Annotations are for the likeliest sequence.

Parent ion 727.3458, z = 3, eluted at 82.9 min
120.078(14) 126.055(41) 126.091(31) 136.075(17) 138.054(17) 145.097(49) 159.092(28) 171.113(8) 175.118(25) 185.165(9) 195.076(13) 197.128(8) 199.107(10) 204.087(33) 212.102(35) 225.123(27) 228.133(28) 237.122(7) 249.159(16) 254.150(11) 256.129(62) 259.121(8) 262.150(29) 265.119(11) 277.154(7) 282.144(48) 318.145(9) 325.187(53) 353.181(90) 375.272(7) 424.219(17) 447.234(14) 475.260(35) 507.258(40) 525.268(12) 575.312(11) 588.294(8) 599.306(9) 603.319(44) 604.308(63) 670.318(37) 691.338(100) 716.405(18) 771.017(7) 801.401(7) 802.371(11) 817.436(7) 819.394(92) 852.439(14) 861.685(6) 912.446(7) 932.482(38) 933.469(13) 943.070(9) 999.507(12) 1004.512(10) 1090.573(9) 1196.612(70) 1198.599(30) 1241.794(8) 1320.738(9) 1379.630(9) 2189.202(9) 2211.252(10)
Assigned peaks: {"y1": 175.12, "y4": 475.26, "y5": 604.31, "y6": 691.34, "y7": 819.39, "y8": 932.48, "y12": 1379.63, "b2": 225.12, "b3": 282.14, "b4": 353.18, "b5": 424.22, "b6": 525.27, "b8": 801.40, "y7-NH3": 802.37, "b3-NH3": 265.12, "b6-H2O": 507.26, "b7-H2O": 670.32, "b9-H2O": 912.45, "a2": 197.13, "a3": 254.15, "a4": 325.19, "internal IG": 171.11, "internal YI-CO": 249.16, "internal YI": 277.15, "immonium Y": 136.08}
Candidates, best first: {"[Gln->pyro-Glu]-QIGAATYIEC[Carbamidomethyl]SALQSENSVR": "very strong"}
Modified residues: cyclisation to pyroglutamate on the N-terminus and carbamidomethylation on C10; Theoretical neutral mass: 2179.0215 Da; Mass error: -2.7 ppm; Explained intensity: 51%; Bonds covered: 12 of 19; From protein: Rho-related GTP-binding protein RhoE (RND3, P61587); Residues: 168-187; Observed mass: 2179.016 Da; Residues the ladder does not order: Q1-I2, Y7-I8, E9-A12, N17-V19

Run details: The study covers Homo sapiens and Mus musculus. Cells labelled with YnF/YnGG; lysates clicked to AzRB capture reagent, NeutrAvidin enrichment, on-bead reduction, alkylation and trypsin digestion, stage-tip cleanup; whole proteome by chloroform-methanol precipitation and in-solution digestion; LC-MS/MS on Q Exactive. The enzyme used for digestion was trypsin. Note that the instrument was Q Exactive.